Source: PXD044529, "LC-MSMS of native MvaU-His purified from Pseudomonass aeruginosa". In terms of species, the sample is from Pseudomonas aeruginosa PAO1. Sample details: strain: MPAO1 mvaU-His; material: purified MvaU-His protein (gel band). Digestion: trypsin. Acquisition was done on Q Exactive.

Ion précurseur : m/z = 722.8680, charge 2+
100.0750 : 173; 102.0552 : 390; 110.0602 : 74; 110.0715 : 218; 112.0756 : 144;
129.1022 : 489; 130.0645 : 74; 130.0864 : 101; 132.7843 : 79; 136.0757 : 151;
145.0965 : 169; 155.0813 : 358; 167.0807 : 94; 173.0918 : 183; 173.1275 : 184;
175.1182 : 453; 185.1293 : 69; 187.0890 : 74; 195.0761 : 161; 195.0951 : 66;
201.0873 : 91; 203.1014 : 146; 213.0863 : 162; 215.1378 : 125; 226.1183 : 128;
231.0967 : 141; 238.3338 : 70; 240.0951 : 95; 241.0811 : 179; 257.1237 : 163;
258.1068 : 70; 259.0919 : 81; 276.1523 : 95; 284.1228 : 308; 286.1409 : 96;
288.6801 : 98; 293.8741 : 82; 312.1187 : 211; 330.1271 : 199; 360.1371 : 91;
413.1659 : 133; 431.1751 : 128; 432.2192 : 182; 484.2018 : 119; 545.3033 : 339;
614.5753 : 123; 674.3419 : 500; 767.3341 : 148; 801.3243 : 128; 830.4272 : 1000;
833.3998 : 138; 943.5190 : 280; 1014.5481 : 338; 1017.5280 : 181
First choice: ATEEAIK(fo)ELQER (good, 90%)
Calculated monoisotopic mass: 1443.7205 Da
Precursor mass error: +0.6 ppm
Cleavages seen: 8 of 11
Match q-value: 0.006
Organism: Pseudomonas aeruginosa
Order not fixed by the main ion series: A1-T2, Q10-E11
Interpreted peaks: 102.0552 [Imm-E]; 145.0965 [a2]; 155.0813 [b2-H2O]; 173.0918 [b2]; 175.1182 [y1]; 185.1293 [int AI]; 201.0873 [int EA]; 203.1014 [int TE-CO]; 213.0863 [int TE-H2O]; 231.0967 [int TE]; 240.0951 [int QE-H2O]; 241.0811 [int EE-H2O]; 258.1068 [int QE]; 259.0919 [int EE]; 284.1228 [b3-H2O]; 286.1409 [int K(fo)E]; 312.1187 [int EEA-H2O]; 330.1271 [int EEA]; 360.1371 [int TEE]; 413.1659 [b4-H2O]; 431.1751 [b4]; 432.2192 [y3]; 484.2018 [b5-H2O]; 545.3033 [y4]; 674.3419 [y5]; 830.4272 [y6]; 943.5190 [y7]; 1014.5481 [y8]